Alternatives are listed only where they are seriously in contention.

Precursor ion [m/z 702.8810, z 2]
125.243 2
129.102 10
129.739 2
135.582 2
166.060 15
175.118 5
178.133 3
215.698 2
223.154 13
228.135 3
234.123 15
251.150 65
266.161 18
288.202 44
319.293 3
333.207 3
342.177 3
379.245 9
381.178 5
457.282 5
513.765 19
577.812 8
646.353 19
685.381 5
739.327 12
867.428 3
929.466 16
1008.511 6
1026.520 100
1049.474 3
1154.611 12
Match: LHKPPADSGVDLR (prob. 99%)
PTMs: none | Formula: C61H101N19O19 | Error: -3.3 ppm | Matched intensity: 79% | Protein: Monocarboxylate transporter 4 (SLC16A3, O15427) | Measured neutral mass: 1403.747 Da | Order not fixed by the main ion series: L1-H2, P5-D7, S8-D11
Identified fragments: 1026.520: y10 | 251.150: b2 | 288.202: y2 | 513.765: y10^2 | 646.353: y6 | 266.161: int. HK | 929.466: y9 | 223.154: a2 | 1154.611: y11 | 379.245: b3 | 577.812: y11^2 | 1008.511: y10-18 | 175.118: y1 | 381.178: int. PPAD

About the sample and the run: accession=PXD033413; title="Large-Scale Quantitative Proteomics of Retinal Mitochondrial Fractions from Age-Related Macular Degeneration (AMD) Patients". The sample under study is from Homo sapiens. Recorded for this sample: material: retinal pigment epithelium, organelle-enriched fraction; clinical group: early AMD (Minnesota Grading System stage 2). The proteins were cleaved with trypsin. The data come from Orbitrap Fusion Lumos.